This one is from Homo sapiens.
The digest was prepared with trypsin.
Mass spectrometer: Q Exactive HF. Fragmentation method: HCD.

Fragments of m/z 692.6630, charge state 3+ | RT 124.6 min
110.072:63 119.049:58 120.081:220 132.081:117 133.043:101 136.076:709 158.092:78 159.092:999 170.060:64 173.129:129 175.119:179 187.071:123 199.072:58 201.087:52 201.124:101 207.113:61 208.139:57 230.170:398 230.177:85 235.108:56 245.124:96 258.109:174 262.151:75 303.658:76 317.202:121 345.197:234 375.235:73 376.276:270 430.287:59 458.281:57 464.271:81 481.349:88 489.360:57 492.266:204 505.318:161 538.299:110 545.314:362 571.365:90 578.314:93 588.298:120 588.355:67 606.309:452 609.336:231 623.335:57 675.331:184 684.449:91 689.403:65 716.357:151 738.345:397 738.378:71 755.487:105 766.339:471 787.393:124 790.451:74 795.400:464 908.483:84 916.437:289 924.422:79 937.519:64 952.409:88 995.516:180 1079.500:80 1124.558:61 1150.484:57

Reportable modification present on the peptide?
Yes, as follows: a TMT 6/10/11-plex tag on the N-terminus and carbamidomethylation on C4.

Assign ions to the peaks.
y1	175.119
y2	262.151
y3	375.235
y4	538.299
y5	609.336
y6	738.378
y7	795.400
y8	908.483
y9	995.516
y10	1124.558
b1	345.197
b2	492.266
b3	606.309
b4	766.339
y1-NH3	158.092
y2-NH3	245.124
b3-H2O	588.298
b7-H2O	1150.484
a1	317.202
a2	464.271
a3	578.314
a4	738.345
internal SL-CO	173.129
internal GE	187.071
internal EA	201.087
internal SL	201.124
internal AY-CO	207.113
internal AY	235.108
internal GEA	258.109
Imm-F	120.081
Imm-C(cam)	133.043
Imm-Y	136.076
Imm-W	159.092
cleaved tag	230.170

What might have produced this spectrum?
- (+229.16)-DFNC(+57.02)WESLGEAYLSR: near certain